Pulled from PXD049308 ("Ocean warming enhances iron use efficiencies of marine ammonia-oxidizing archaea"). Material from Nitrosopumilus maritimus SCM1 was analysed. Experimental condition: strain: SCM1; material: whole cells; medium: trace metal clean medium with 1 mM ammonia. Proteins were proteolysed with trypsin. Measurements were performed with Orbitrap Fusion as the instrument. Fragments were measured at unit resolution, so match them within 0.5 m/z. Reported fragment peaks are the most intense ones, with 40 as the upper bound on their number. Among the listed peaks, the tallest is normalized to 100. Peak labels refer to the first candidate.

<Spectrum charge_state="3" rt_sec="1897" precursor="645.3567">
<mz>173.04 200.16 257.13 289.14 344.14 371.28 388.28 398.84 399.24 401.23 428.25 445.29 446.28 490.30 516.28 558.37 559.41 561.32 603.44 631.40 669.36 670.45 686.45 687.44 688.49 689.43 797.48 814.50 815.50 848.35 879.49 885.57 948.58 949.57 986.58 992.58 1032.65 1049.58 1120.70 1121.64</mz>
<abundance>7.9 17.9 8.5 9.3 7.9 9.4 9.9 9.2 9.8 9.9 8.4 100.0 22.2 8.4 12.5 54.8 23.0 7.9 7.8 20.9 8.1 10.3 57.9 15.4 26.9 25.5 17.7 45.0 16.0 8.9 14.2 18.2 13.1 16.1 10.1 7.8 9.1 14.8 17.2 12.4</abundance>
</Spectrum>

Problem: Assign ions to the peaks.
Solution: y4 at 445.29, y6 at 686.45, y5 at 558.37, y7 at 814.50, b6 at 688.49, y5 13C at 559.41, y4 13C at 446.28, b5 at 631.40, y8 at 885.57, y7-NH3 at 797.48, b10 at 1120.70, y7 13C at 815.50, y6 13C at 687.44, b9 at 1049.58, b8 at 948.58, b9-H2O^2+ at 516.28, b10 13C at 1121.64, b6-H2O at 670.45, y9 at 986.58, y3 at 388.28, b3 at 371.28, y2 at 289.14, y4-NH3 at 428.25, a4 at 490.30, y6-NH3 at 669.36, y6^2+ at 344.14, a5 at 603.44

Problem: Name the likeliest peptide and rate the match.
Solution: {"KIEFLGPYTAQQIGVNR": "99%"}

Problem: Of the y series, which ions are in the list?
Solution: y2, y3, y4, y5, y6, y7, y8 and y9.

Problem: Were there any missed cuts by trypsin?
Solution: 1 left uncut: after K1.

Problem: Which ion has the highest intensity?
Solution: The ion y4 accounts for m/z 445.29: the last 4 residues (GVNR), charge 1+.